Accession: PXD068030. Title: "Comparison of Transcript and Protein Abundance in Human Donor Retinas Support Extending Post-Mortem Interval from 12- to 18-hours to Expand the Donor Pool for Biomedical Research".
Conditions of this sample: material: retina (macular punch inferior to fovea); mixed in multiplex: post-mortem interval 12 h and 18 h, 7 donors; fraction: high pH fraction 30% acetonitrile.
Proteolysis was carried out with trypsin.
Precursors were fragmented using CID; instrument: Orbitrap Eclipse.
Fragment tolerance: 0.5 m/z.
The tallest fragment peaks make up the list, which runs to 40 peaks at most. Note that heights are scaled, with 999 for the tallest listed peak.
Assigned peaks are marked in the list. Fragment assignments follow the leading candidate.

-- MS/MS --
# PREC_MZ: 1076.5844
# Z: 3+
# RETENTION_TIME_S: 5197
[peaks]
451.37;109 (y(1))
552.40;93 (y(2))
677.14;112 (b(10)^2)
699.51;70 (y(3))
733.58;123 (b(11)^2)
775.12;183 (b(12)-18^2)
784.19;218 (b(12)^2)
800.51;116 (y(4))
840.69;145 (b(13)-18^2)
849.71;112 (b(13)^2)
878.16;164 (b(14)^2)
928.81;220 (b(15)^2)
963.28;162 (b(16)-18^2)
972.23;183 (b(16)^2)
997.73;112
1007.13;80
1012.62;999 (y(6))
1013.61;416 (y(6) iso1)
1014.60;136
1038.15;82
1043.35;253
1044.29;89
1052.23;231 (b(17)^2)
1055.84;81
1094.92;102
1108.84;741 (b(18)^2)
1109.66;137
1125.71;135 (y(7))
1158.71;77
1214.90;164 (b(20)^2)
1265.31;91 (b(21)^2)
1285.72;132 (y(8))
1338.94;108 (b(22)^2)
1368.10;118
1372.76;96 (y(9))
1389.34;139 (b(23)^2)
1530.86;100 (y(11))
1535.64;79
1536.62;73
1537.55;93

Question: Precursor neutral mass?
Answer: 3226.731 Da, calculated as (m/z − 1.00728) × 3.

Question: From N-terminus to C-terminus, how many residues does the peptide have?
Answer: Residue count: 24.

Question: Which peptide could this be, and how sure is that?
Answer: [TMTpro]-LRPAAAPLEELTMGTSC[Carbamidomethyl]LPDTFTK[TMTpro]
Confidence in the match: firm

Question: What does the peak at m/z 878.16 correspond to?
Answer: It is b(14)^2 at m/z 878.16: the first 14 residues (LRPAAAPLEELTMG), charge 2+.

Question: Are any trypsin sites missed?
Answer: No site was missed.

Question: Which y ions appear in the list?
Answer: y1, y2, y3, y4, y6, y7, y8, y9 and y11.

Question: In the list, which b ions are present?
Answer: b10, b11, b12, b13, b14, b15, b16, b17, b18, b20, b21, b22 and b23.